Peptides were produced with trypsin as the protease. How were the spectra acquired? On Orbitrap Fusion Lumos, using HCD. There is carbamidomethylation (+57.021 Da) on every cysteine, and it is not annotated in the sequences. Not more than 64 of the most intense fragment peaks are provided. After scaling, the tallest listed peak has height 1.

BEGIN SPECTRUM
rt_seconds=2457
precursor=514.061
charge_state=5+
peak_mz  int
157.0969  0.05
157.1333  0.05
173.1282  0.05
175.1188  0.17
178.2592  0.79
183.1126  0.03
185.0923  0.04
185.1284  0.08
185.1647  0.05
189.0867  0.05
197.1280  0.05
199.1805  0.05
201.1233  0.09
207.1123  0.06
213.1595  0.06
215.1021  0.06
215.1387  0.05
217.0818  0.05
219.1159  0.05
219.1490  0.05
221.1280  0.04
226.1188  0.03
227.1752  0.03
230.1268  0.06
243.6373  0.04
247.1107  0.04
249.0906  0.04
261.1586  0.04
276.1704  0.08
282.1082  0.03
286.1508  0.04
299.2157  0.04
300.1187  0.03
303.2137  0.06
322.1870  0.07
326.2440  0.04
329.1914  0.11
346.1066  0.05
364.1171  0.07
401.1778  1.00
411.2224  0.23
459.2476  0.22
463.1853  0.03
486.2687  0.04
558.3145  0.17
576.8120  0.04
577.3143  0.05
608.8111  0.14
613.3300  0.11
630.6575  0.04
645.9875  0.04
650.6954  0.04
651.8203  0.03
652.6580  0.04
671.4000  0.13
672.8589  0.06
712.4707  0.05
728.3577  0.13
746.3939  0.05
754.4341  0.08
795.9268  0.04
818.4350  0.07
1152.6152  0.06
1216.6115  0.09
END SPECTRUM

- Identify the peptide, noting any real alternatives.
    REDIVDTM(ox)VFKPSDVM(ox)LVHFR: 99%

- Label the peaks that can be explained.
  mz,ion
175.12,y1
322.19,y2
459.25,y3
230.13,y3 2+
558.31,y4
671.40,y5
818.44,y6
1216.61,y10
608.81,y10 2+
672.86,y11 2+
746.39,y12 2+
795.93,y13 2+
286.15,b2
401.18,b3
613.33,b5
728.36,b6
754.43,y6-CH4SO
1152.62,y10-CH4SO
576.81,y10-CH4SO 2+
157.10,internal PS-CO
185.09,internal PS
185.16,internal IV-CO
189.09,internal DT-CO
213.16,internal IV
215.10,internal VD
217.08,internal DT
219.12,internal M(ox)V-CO
247.11,internal M(ox)V
249.09,internal TM(ox)
276.17,internal FK
282.11,internal PSD-H2O
300.12,internal PSD
346.11,internal DTM(ox)-H2O
364.12,internal DTM(ox)
463.19,internal VDTM(ox)
577.31,y10-CH4SO 2+ isotope

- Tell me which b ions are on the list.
  b2, b3, b5 and b6.

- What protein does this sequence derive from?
  Ataxin-2-like protein (ATXN2L, Q8WWM7), residues 176 to 196.